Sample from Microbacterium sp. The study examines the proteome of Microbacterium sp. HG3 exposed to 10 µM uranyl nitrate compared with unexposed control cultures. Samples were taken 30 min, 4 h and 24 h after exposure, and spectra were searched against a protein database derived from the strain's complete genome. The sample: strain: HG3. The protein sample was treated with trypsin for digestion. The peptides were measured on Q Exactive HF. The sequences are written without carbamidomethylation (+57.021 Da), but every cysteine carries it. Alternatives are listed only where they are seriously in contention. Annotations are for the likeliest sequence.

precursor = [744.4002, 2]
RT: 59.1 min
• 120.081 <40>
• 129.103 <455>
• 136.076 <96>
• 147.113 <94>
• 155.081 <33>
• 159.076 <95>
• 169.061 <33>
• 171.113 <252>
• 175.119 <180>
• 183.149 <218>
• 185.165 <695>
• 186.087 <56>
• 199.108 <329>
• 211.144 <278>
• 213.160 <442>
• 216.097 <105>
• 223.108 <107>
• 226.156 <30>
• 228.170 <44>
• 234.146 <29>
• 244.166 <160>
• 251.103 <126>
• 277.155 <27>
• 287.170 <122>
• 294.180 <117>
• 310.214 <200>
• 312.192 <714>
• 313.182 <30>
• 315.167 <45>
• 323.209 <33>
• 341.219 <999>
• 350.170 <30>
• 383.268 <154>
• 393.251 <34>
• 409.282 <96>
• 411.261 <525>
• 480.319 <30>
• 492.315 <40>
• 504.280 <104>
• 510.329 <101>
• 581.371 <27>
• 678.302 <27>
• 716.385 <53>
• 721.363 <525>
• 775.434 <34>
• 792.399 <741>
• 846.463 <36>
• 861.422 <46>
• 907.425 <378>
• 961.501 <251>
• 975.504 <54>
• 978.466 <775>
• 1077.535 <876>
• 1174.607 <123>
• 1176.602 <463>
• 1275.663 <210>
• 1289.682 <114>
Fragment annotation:
m/z 175.119: y1 +R
m/z 721.363: y7
m/z 792.399: y8 +A
m/z 907.425: y9 +D
m/z 978.466: y10 +A
m/z 1077.535: y11 +V
m/z 1176.602: y12 +V
m/z 1289.682: y13 +I
m/z 199.108: b2 +TP
m/z 312.192: b3 +I
m/z 411.261: b4 +V
m/z 510.329: b5 +V
m/z 581.371: b6 +A
m/z 294.180: b3-H2O
m/z 393.251: b4-H2O
m/z 492.315: b5-H2O
m/z 171.113: a2
m/z 383.268: a4
m/z 155.081: internal-PG
m/z 159.076: internal-AS
m/z 183.149: internal-PI-CO
m/z 211.144: internal-PI
m/z 310.214: internal-PIV
m/z 409.282: internal-PIVV
m/z 480.319: internal-PIVVA
m/z 120.081: immonium F
Proposed sequence: TPIVVADAPGFASSR
Confidence: 0.99
Molecular formula: C66H106N18O21 | Mass error: +5.3 ppm | Bonds covered: 8 of 14 | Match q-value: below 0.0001 | Neutral mass: 1486.786 Da
Likely also present: VLTGGVDASALYPPK, charge 2, m/z 744.41; its peaks: y1 147.113, b2 213.160, y2 244.166, y3 341.219, y4 504.280, y7 775.434, y9 961.501, y12 1174.607, y13 1275.663